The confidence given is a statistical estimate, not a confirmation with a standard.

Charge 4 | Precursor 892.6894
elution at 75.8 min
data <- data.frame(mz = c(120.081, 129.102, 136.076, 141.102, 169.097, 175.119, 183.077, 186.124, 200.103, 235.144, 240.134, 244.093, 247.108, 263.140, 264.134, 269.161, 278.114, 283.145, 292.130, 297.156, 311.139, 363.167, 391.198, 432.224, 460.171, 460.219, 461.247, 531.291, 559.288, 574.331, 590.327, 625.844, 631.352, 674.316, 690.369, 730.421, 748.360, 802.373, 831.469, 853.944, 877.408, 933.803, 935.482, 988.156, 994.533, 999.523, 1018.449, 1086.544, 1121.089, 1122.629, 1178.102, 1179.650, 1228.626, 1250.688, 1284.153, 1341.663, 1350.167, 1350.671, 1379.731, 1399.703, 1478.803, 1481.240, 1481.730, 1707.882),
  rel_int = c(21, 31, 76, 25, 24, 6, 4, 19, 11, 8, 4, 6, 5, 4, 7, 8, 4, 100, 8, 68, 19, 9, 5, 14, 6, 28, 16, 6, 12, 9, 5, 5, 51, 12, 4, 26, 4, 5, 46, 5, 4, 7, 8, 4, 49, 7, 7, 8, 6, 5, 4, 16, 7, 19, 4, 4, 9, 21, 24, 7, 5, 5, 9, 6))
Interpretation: YFPAQYVDQTDLEKYNNVEAGKYTVGLGQTR - 99%
PTMs: none
Formula: C160H239N41O52
Theoretical neutral mass: 3566.7318 Da
Precursor error: -0.9 ppm
Matched intensity: 88%
From protein: Hydroxymethylglutaryl-CoA synthase, mitochondrial (HMGCS2, P54868)
Position in protein: 62-92
Species: Homo sapiens
Peaks accounted for: 120.081: immonium F | 136.076: immonium Y | 141.102: internal-PA-CO | 169.097: internal-PA | 175.119: y1 | 186.124: internal-GK | 200.103: internal-AQ | 235.144: internal-YV-CO | 244.093: internal-DQ | 263.140: internal-YV | 264.134: internal-QY-CO | 278.114: internal-YN | 283.145: a2 | 292.130: internal-QY | 297.156: internal-PAQ | 311.139: b2 | 363.167: internal-AQY | 391.198: internal-QYV | 460.171: internal-DQTD | 460.219: internal-PAQY | 461.247: y4 | 559.288: internal-PAQYV | 574.331: y5 | 590.327: y11++ | 625.844: y12++ | 631.352: y6 | 674.316: internal-PAQYVD | 690.369: y13++ | 730.421: y7 | 831.469: y8 | 853.944: y16++ | 935.482: y17++ | 994.533: y9 | 999.523: y18++ | 1086.544: y29+++ | 1122.629: y10 | 1178.102: y21++ | 1179.650: y11 | 1228.626: y22++ | 1250.688: y12 | 1284.153: y23-NH3++ | 1341.663: y24-NH3++ | 1350.167: y24++ | 1350.671: y24++ 13C | 1379.731: y13 | 1399.703: y25++ | 1478.803: y14 | 1481.240: y26++ | 1481.730: y26++ 13C

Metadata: Organism: Homo sapiens. Conditions of this sample: clinical group: histologically normal; time: fetal; material: liver; extract: basic reversed-phase peptide fractionation; method: basic reversed-phase fractionation, LTQ Orbitrap Elite; fraction: 21. Method used for fragmentation: HCD.